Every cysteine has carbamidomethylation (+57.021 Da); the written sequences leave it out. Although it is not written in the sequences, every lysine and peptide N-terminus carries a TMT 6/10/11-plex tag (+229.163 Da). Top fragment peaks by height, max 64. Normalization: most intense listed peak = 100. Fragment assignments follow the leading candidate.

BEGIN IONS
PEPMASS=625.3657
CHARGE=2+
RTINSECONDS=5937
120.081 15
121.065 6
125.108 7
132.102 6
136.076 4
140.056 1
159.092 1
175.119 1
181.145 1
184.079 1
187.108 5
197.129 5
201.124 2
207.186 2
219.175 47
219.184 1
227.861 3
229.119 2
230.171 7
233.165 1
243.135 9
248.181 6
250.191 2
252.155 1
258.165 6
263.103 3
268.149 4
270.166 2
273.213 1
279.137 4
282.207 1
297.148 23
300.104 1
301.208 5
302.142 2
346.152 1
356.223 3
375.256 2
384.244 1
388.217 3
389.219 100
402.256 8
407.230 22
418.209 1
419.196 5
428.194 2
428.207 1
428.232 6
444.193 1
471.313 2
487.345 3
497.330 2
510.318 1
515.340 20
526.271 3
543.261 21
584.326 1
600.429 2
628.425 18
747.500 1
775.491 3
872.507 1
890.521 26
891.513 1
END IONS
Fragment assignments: y1 (132.102); b1 (301.208); b2 (402.256); b3 (515.340); b4 (628.425); b5 (775.491); b6 (890.521); y2-H2O (243.135); b2-H2O (384.244); b3-H2O (497.330); b6-H2O (872.507); a1 (273.213); a3 (487.345); a4 (600.429); a5 (747.500); imm F (120.081); cleaved tag (230.171)
Candidate peptides:
1. ATLLFDVEL (very strong)
Modified residues: only the fixed ones | Calculated monoisotopic mass: 1248.7168 Da | Error: +0.0 ppm | Share of listed intensity explained: 29% | Peptide ends: one end was not made by the enzyme

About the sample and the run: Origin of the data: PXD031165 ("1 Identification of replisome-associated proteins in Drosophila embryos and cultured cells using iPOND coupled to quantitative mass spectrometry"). The sample was taken from Drosophila melanogaster. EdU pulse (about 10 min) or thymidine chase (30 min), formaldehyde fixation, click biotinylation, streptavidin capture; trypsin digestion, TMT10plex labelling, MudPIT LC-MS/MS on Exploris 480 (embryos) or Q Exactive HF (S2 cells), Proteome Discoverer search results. The protein sample was treated with trypsin for digestion. Tandem mass spectra were obtained by HCD.